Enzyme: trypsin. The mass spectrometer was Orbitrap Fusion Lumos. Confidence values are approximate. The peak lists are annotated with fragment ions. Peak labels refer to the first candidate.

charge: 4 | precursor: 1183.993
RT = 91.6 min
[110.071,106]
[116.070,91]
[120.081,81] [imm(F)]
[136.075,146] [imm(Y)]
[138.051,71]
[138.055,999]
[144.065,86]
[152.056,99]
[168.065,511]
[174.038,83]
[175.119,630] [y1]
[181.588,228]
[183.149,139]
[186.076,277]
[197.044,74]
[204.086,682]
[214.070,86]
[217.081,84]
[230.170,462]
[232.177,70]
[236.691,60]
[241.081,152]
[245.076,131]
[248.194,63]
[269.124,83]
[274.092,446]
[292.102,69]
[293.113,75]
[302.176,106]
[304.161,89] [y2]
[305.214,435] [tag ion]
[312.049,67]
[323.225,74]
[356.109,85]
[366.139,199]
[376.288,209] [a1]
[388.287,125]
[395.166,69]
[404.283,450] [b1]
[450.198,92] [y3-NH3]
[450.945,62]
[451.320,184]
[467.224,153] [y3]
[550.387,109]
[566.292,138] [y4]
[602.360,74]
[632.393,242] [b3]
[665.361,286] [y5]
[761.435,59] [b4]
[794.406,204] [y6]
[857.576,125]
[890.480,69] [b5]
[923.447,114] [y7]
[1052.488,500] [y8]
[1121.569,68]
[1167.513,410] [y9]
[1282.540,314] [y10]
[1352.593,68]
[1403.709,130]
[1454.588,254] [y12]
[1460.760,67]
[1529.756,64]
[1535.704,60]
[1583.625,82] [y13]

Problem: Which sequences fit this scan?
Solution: [+304.2071]-VLDEEGS[+79.9663]EREFEEDS[+79.9663]DEK[+304.2071]EEEGDDDEEEVVYER [0.99]

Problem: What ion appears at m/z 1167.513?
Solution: The annotation at m/z 1167.513 is y9, which stands for the last 9 residues (DEEEVVYER), charge 1+.

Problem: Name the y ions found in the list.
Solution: y1, y2, y3, y4, y5, y6, y7, y8, y9, y10, y12 and y13.

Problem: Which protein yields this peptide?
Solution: 17S U2 SnRNP complex component HTATSF1 (Htatsf1, Q8BGC0), residues 607 to 639.